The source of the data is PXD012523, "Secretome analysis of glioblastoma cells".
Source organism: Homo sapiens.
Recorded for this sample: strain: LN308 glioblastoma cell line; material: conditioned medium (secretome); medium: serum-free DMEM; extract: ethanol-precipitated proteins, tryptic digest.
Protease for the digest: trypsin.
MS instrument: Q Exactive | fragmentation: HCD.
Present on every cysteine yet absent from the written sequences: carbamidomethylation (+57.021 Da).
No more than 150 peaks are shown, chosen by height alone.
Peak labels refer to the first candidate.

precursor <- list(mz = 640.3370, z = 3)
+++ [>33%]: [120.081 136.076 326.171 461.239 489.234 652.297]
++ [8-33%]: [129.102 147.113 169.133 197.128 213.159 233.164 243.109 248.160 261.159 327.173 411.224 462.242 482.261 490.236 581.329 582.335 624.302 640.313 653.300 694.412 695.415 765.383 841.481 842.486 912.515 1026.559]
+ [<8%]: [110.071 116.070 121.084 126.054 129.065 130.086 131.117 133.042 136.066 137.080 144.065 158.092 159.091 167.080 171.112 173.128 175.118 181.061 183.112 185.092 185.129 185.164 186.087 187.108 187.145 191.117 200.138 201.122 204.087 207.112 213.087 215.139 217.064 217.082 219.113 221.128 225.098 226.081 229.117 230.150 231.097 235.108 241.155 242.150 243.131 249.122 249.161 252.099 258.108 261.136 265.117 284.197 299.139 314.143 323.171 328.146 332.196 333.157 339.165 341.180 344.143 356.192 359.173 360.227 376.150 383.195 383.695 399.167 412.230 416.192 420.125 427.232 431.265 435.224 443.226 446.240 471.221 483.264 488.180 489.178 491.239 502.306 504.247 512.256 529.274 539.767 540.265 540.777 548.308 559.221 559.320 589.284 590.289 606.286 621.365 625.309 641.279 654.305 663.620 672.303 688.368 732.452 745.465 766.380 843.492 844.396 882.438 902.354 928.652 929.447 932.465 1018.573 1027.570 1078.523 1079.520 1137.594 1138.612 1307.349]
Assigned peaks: [(116.070, "y2-17^2"), (120.081, "immonium F"), (121.084, "immonium F M+1"), (129.102, "y1-18"), (130.086, "y1-17"), (136.076, "immonium Y"), (137.080, "immonium Y M+1"), (147.113, "y1"), (158.092, "internal NA-28"), (169.133, "a2"), (171.112, "internal VA"), (185.164, "internal LV-28"), (186.087, "internal NA"), (191.117, "internal AF-28"), (197.128, "b2"), (207.112, "internal AY-28"), (213.159, "internal LV"), (219.113, "internal AF"), (230.150, "y2-18"), (233.164, "internal FL-28"), (235.108, "internal AY"), (242.150, "internal LQ"), (243.109, "internal QN"), (248.160, "y2"), (249.161, "y2 M+1"), (261.159, "internal FL"), (265.117, "internal YT"), (284.197, "internal LVA"), (314.143, "internal QNA"), (326.171, "b3"), (327.173, "b3 M+1"), (332.196, "internal AFL"), (333.157, "internal NAF"), (356.192, "internal LQN"), (360.227, "internal FLV"), (411.224, "y3"), (412.230, "y3 M+1"), (427.232, "internal LQNA"), (431.265, "internal AFLV"), (435.224, "internal VAYT"), (446.240, "internal NAFL"), (461.239, "a4"), (462.242, "a4 M+1"), (471.221, "b4-18"), (482.261, "y4"), (483.264, "y4 M+1"), (489.234, "b4"), (490.236, "b4 M+1"), (491.239, "b4 M+2"), (581.329, "y5"), (582.335, "y5 M+1"), (624.302, "a5"), (625.309, "a5 M+1"), (652.297, "b5"), (653.300, "b5 M+1"), (654.305, "b5 M+2"), (694.412, "y6"), (695.415, "y6 M+1"), (765.383, "b6"), (766.380, "b6 M+1"), (841.481, "y7"), (842.486, "y7 M+1"), (843.492, "y7 M+2"), (912.515, "y8"), (1026.559, "y9"), (1027.570, "y9 M+1"), (1078.523, "b9"), (1079.520, "b9 M+1"), (1137.594, "y10-17")]
Candidate peptides:
- [+26.0157]-LGEYYLQNAFLVAYTK, probability 0.90
Mods: an acetaldehyde adduct on the N-terminus | Mass error: +0.8 ppm | Explained intensity: 80% | Protein: Alpha-fetoprotein (AFP, P02771) | Position in protein: 422-437 | Order taken from the database: L1-G2